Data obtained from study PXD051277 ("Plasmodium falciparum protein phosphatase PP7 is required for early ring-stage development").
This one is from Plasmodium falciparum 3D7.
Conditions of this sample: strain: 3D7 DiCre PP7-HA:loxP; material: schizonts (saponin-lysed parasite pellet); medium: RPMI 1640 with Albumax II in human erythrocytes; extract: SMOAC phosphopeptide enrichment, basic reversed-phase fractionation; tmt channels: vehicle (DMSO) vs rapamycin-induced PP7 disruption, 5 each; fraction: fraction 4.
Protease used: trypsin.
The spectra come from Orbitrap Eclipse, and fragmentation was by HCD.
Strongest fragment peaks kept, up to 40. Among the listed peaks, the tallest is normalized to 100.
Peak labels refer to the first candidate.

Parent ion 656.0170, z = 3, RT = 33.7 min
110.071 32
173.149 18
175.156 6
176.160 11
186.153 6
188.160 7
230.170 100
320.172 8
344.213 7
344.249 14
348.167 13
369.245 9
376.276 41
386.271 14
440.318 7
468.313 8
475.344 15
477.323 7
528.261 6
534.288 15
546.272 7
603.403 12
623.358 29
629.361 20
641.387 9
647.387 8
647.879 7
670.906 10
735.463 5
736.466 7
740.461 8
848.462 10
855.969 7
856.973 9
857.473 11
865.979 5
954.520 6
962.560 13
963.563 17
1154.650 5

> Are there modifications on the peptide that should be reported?
Yes. Reportable: a TMT 6/10/11-plex tag on the N-terminus, phosphorylation on S1, a TMT 6/10/11-plex tag on K4 and a TMT 6/10/11-plex tag on K10.

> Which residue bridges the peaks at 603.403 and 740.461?
Observed difference: 137.058. Matching residue: histidine (H). Residue mass: 137.059.

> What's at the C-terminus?
K (lysine).

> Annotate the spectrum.
376.276 = y1 +K[+229.1629]; 475.344 = y2 +V; 603.403 = y3 +Q; 740.461 = y4 +H; 670.906 = y7++ +K[+229.1629]NE; 528.261 = b3-H3PO4; 623.358 = p-H3PO4+++; 110.071 = immonium H; 230.170 = tag ion

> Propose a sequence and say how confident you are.
  [+229.1629]-S[+79.9663]NDK[+229.1629]NEHQVK[+229.1629], 0.98

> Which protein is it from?
E3 ubiquitin-protein ligase, putative (PF3D7_1004300, Q8IJZ4), residues 927 to 936.